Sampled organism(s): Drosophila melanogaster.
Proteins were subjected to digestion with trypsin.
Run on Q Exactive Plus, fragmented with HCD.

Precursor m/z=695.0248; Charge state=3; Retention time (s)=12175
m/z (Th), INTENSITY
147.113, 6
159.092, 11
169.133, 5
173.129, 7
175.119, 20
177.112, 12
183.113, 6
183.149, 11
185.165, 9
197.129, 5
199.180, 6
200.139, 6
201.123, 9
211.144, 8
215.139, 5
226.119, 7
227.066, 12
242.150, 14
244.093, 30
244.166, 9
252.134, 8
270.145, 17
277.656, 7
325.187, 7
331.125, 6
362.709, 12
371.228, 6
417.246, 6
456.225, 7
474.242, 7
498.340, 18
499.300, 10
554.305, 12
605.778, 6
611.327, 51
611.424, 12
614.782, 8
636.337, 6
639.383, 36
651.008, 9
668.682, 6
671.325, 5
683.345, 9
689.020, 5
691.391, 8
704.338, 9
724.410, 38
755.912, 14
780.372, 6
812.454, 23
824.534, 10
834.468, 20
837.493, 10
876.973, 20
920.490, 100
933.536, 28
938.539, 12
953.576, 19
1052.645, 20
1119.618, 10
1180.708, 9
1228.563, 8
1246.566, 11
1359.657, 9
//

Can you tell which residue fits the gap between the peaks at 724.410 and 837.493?
Measured gap 113.083 versus residue mass 113.084: a match to leucine or isoleucine (L/I).

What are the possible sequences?
  DQSEIERWTTIIGHLER (high)

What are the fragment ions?
175.12 (y(1)) | 417.25 (y(3)) | 554.31 (y(4)) | 277.66 (y(4)++) | 611.33 (y(5)) | 724.41 (y(6)) | 362.71 (y(6)++) | 837.49 (y(7)) | 938.54 (y(8)) | 691.39 (y(11)++) | 755.91 (y(12)++) | 812.45 (y(13)++) | 876.97 (y(14)++) | 920.49 (y(15)++) | 244.09 (b(2)) | 331.13 (b(3)) | 1246.57 (b(10)) | 1359.66 (b(11)) | 227.07 (b(2)-NH3) | 1228.56 (b(10)-H2O) | 614.78 (b(10)-H2O++) | 671.33 (b(11)-H2O++) | 689.02 (precursor-H2O+++) | 197.13 (int TI-H2O) | 215.14 (int TI) | 159.09 (Imm-W)